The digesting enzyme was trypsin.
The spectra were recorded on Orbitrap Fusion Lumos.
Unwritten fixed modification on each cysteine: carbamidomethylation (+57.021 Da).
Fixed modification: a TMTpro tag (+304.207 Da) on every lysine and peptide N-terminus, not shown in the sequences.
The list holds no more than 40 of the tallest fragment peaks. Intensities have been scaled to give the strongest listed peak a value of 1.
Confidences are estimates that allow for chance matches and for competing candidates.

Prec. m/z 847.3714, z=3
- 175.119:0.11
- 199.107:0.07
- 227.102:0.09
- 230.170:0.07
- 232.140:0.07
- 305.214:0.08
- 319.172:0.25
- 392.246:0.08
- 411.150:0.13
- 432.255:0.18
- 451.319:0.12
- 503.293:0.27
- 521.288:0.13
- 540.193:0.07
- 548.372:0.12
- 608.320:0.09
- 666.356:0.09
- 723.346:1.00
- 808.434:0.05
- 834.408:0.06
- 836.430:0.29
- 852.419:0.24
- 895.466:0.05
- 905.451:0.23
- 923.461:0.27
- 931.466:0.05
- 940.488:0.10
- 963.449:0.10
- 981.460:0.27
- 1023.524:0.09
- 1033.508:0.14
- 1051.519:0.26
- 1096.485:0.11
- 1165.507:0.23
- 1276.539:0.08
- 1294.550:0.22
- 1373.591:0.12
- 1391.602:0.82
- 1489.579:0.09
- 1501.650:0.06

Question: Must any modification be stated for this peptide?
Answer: Yes. Mods: phosphorylation on S10.

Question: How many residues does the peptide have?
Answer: Number of residues: 20.

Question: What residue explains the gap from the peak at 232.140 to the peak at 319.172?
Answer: The gap equals 87.032 and corresponds to serine (S), which has a residue mass of 87.032.

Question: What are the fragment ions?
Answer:
175.119: y1 +R
232.140: y2 +G
319.172: y3 +S
432.255: y4 +L
503.293: y5 +A
666.356: y6 +Y
852.419: y8 +EG
981.460: y9 +E
1096.485: y10 +D
1489.579: y13 +PES[Phospho]
392.246: b1 +S
521.288: b2 +E
608.320: b3 +S
723.346: b4 +D
836.430: b5 +L
923.461: b6 +S
1051.519: b7 +Q
834.408: y8-H2O
963.449: y9-H2O
1165.507: y11-H3PO4
1294.550: y12-H3PO4
1391.602: y13-H3PO4
905.451: b6-H2O
1033.508: b7-H2O
808.434: a5
895.466: a6
1023.524: a7
199.107: int PE-CO
227.102: int PE
305.214: whole tag

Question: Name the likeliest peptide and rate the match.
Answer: SESDLSQPES[Phospho]DEEGYALSGR
Probability: 99%